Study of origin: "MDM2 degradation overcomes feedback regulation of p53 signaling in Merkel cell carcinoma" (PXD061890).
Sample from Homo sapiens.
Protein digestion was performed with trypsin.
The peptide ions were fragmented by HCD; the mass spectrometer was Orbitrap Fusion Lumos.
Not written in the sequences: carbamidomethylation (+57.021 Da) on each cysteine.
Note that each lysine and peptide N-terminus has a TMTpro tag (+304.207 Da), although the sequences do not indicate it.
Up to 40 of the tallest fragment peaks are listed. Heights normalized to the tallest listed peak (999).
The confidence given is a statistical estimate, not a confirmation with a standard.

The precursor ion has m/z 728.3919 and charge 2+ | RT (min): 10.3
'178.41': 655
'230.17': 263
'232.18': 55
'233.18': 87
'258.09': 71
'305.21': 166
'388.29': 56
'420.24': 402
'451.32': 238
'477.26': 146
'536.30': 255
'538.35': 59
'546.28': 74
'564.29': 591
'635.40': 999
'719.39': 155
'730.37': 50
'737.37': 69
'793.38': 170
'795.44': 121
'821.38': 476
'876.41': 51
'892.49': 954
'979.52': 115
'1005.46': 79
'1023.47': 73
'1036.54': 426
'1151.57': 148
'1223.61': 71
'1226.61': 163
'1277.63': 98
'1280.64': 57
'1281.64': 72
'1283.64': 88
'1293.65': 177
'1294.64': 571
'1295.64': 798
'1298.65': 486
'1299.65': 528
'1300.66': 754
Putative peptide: DGSPCPSK
Assignment confidence: high
Mods: only the fixed ones | Elemental formula: C49[13C]14H104N12[15N]4O20S | Calculated monoisotopic mass: 1454.7685 Da | Precursor mass error: +0.5 ppm | Intensity explained: 51% | Cleavages seen: 7 of 7 | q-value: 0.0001 | Protein's organism: Homo sapiens | Precursor neutral mass: 1454.769 Da
Labelled peaks: 258.09 internal-PC, 305.21 whole tag, 420.24 b(1), 451.32 y(1), 477.26 b(2), 536.30 a(3), 538.35 y(2), 546.28 b(3)-H2O, 564.29 b(3), 635.40 y(3), 719.39 parent-H2O++, 793.38 a(5), 795.44 y(4), 821.38 b(5), 892.49 y(5), 979.52 y(6), 1005.46 b(7), 1036.54 y(7)